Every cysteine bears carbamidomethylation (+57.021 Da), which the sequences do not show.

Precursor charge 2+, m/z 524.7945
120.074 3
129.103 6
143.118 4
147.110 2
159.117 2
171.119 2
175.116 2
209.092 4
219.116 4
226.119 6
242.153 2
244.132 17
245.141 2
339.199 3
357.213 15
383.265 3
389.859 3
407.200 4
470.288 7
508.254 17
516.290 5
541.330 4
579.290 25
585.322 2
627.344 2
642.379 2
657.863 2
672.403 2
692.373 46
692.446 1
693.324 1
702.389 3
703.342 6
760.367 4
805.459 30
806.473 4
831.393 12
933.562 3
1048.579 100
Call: DKLLATMTR [very high]
Formula: C44H81N13O14S; Theoretical neutral mass: 1047.5747 Da; Measured neutral mass: 1047.574 Da; Order not shown by the fragments: M7-T8
Peak identities:
175.116 → y1
226.119 → b2-H2O
244.132 → b2
339.199 → b3-H2O
357.213 → b3
407.200 → y3
470.288 → b4
508.254 → y4
516.290 → precursor-NH3^2
541.330 → b5
579.290 → y5
642.379 → b6
692.373 → y6
805.459 → y7
933.562 → y8
1048.579 → precursor

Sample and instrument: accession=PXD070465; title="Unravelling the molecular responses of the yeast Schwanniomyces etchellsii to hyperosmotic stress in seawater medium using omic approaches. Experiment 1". The protein sample was treated with trypsin for digestion. These spectra were measured on TripleTOF 6600+.